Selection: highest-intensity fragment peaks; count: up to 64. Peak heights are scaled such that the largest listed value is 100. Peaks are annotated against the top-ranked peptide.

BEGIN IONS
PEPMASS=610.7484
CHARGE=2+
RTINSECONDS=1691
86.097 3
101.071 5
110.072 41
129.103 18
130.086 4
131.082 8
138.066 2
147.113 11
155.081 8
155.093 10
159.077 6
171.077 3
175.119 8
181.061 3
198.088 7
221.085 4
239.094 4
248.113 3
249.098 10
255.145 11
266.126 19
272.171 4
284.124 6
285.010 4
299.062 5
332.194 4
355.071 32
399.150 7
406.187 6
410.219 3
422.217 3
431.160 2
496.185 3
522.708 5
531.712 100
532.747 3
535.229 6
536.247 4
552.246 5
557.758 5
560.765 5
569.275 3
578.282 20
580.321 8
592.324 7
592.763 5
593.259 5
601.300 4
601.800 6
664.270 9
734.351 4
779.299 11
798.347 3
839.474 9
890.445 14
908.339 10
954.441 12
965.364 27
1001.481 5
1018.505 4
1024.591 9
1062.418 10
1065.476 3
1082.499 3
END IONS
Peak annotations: 131.08 a2, 159.08 b2, 175.12 y1, 284.12 int(PGE), 399.15 int(PGED), 406.19 y3, 522.71 y9-H2O²⁺, 531.71 y9²⁺, 535.23 y4, 664.27 y5, 779.30 y6, 908.34 y7, 965.36 y8, 1062.42 y9
Match: SAPGEDEEC[Propionamide]GR (75%)
Neutral mass: 1219.482 Da

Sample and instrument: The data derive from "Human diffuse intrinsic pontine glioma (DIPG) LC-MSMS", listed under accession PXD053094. The sample derives from Homo sapiens. Sample conditions: material: anti-Flag immunoprecipitate from whole-cell lysate; extract: Flag affinity pull-down, SDS-PAGE gel bands. Digestion was done with trypsin. Acquisition details: instrument Q Exactive HF, fragmentation HCD.